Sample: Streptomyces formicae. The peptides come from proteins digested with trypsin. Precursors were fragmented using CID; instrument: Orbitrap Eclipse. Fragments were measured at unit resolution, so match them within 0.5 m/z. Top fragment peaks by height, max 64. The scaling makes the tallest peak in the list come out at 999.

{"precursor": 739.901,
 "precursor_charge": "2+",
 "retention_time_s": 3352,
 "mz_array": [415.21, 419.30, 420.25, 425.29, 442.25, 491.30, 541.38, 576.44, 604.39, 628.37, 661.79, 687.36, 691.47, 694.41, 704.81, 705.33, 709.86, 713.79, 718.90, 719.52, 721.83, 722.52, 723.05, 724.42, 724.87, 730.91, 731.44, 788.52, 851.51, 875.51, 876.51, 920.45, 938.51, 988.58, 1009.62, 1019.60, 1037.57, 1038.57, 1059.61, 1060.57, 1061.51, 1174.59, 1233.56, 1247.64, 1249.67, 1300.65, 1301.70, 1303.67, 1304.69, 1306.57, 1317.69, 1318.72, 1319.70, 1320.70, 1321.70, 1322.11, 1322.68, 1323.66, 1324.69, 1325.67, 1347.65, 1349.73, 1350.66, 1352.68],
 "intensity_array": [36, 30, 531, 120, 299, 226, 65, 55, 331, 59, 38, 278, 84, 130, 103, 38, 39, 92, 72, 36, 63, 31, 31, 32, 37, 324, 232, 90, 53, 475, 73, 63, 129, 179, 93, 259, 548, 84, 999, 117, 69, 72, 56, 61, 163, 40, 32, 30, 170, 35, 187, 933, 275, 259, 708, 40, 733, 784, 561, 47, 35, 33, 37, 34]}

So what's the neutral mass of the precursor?
By the relation M = (m/z − 1.00728) × 2, M is 1477.787 Da.

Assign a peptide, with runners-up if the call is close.
[+304.2071]-DAISC[+57.0215]SVPVAR (confidence 0.99)

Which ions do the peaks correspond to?
y4 (442.25), y5 (541.38), y6 (628.37), y7 (788.52), y8 (875.51), y9 (988.58), y10 (1059.61), b1 (420.25), b2 (491.30), b3 (604.39), b4 (691.47), b5 (851.51), b6 (938.51), b7 (1037.57), b9 (1233.56), b10 (1304.69), y4-NH3 (425.29), b6-H2O (920.45), b7-H2O (1019.60), a3 (576.44), precursor-H2O++ (730.91), y8 iso1 (876.51), b7 iso1 (1038.57), y10 iso1 (1060.57)

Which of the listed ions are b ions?
b1, b2, b3, b4, b5, b6, b7, b9 and b10.